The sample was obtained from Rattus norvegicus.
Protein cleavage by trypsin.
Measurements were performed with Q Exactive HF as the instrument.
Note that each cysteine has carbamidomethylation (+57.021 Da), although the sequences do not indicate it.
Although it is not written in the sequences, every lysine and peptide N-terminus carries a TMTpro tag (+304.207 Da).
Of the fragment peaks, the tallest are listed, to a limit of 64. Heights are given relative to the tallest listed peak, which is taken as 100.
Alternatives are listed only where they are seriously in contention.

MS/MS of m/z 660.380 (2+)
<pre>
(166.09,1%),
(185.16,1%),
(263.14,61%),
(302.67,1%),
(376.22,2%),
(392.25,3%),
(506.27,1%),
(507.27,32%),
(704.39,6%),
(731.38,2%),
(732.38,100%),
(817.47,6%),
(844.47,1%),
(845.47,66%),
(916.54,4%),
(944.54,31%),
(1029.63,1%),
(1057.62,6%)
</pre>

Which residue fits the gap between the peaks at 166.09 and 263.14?
The residue mass of proline (P) is 97.05, which matches the gap of 97.05.

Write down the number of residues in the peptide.
It contains 10 residues.

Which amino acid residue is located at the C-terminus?
F, that is, phenylalanine.

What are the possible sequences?
#1 SDPGALVIPF (99%)

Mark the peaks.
{"b5": 732.38, "b6": 845.47, "y2": 263.14, "b2": 507.27, "b7": 944.54, "a6": 817.47, "a5": 704.39, "b8": 1057.62, "a7": 916.54, "b1": 392.25, "y3": 376.22, "y1": 166.09, "a8": 1029.63}

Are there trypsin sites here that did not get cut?
None.

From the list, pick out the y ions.
y1, y2 and y3.